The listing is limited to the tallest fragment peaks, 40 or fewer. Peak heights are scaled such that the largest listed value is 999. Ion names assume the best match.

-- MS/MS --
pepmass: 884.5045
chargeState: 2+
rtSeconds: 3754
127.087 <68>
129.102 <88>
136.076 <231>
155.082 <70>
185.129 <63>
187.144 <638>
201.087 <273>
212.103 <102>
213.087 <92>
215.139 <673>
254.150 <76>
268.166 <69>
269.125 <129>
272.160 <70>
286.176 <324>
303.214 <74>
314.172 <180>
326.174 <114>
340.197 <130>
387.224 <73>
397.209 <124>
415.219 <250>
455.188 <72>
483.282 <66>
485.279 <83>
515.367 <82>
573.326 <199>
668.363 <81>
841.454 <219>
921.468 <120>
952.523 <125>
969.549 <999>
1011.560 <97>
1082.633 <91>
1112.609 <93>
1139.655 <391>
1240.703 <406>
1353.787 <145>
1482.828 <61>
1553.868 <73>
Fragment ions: 303.214 y2 +RK, 515.367 y4 +VI, 969.549 y8, 485.279 y8++, 1082.633 y9 +L, 1139.655 y10 +G, 1240.703 y11 +T, 1353.787 y12 +L, 1482.828 y13 +E, 1553.868 y14 +A, 215.139 b2 +TL, 286.176 b3 +A, 415.219 b4 +E, 129.102 y1-H2O, 952.523 y8-NH3, 268.166 b3-H2O, 397.209 b4-H2O, 668.363 b7-H2O, 187.144 a2, 387.224 a4, 185.129 int(LA), 201.087 int(AE), 212.103 int(PN), 254.150 int(LTG-H2O), 272.160 int(LTG), 314.172 int(LAE), 455.188 int(PNNE)
Interpretation: TLAELTGLPNNEVIRK
Estimated probability: 99%
PTMs: none
Formula: C77H134N22O25
Error: +3.1 ppm
Intensity explained: 78%
Bond coverage: 9 of 15
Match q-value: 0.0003
Protein: Conserved domain protein (TDE_2369, Q73K53)
Protein positions: 144-159
Protein's organism: Treponema denticola
Residues whose order the peaks leave open: T1-L2, P9-E12, V13-I14, R15-K16

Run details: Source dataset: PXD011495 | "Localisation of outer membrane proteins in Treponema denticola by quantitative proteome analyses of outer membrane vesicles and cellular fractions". The sample was obtained from Treponema denticola ATCC 35405. Recorded for this sample: strain: ATCC 35405. The peptides result from digestion with trypsin. Peptides were fragmented with HCD and the spectra were recorded on Q Exactive.